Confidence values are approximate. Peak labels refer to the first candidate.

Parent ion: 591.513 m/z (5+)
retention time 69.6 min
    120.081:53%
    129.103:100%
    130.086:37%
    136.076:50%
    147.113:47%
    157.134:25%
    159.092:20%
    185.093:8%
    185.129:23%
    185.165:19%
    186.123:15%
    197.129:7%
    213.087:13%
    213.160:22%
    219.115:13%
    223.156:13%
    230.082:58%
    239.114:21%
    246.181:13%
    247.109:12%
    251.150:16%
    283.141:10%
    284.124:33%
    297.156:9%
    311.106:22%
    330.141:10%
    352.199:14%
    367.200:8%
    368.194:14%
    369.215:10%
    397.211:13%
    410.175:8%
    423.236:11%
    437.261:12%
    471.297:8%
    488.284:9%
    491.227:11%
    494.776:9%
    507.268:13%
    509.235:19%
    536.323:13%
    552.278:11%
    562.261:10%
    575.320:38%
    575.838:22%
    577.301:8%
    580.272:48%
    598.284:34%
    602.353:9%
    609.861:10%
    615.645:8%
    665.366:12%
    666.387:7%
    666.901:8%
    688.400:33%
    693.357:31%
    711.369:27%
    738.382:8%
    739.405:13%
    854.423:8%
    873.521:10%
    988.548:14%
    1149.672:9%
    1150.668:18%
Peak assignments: 120.081 immonium F, 129.103 y1-H2O+, 130.086 y1-NH3+, 147.113 y1+, 246.181 y2+, 284.124 PDA internal, 297.156 b3-H2O+, 330.141 SGNA internal, 352.199 LTH internal, 397.211 PDAI internal, 423.236 ALTH internal, 437.261 y9++, 488.284 y5+, 494.776 y10++, 509.235 b5-H2O+, 575.320 y6+, 580.272 b6-H2O+, 598.284 b6+, 615.645 y17+++, 688.400 y7+, 693.357 b7-H2O+, 711.369 b7+, 873.521 y9+, 988.548 y10+
Top hit: EGKPDAIIALTHIDSFQEDGKISGNAVK (strong, 90%)
Mods: none
Formula: C129H209N35O44
Matched intensity: 51%
Bond coverage: 10 of 27
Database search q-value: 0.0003
Source protein: 5'-nucleotidase family protein (TDE_2257, Q73KG1)
Species: Treponema denticola
Measured neutral mass: 2952.529 Da
Stretches of unproven order: E1-A6, I8-T11, H12-E18, G20-K21, G24-A26

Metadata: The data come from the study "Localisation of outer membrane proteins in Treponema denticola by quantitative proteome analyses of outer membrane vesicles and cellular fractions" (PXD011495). The sample comes from Treponema denticola ATCC 35405. Sample details: strain: ATCC 35405. Digestion: trypsin. Mass spectrometer: Q Exactive. Fragmentation method: HCD.